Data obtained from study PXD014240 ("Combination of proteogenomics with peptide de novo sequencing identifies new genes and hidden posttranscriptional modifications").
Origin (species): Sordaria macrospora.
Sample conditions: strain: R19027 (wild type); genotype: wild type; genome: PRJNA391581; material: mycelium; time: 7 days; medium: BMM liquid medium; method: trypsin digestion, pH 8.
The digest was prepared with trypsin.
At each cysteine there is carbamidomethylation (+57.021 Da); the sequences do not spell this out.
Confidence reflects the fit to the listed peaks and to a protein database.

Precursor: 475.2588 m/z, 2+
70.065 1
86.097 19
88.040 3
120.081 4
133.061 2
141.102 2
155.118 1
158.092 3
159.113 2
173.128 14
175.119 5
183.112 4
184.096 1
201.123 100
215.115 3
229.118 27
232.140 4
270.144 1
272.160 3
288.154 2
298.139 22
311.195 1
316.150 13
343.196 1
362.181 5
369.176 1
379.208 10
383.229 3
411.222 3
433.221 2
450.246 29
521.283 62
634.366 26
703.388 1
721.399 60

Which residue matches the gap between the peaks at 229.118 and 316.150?
The step is 87.032; serine (S) has residue mass 87.032 and matches it.

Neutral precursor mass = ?
Applying (m/z − 1.00728) × 2 yields 948.503 Da.

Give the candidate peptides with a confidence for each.
DLSLAAFGR
Estimated probability: 99%

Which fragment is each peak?
- 86.097: imm. L/I
- 88.040: a1
- 120.081: imm. F
- 158.092: y1-NH3
- 175.119: y1
- 201.123: a2
- 215.115: y2-NH3
- 229.118: b2
- 232.140: y2
- 272.160: internal-SLA
- 288.154: a3
- 298.139: b3-H2O
- 316.150: b3
- 343.196: internal-SLAA
- 362.181: y3-NH3
- 379.208: y3
- 411.222: b4-H2O
- 433.221: y4-NH3
- 450.246: y4
- 521.283: y5
- 634.366: y6
- 703.388: y7-H2O
- 721.399: y7

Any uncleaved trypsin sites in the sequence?
There are none.

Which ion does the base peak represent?
The ion a2 gives the peak at m/z 201.123; it corresponds to the first 2 residues (DL), charge 1+, minus CO.

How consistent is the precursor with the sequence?
From the calculated m/z, 475.2587, an error of +0.2 ppm follows.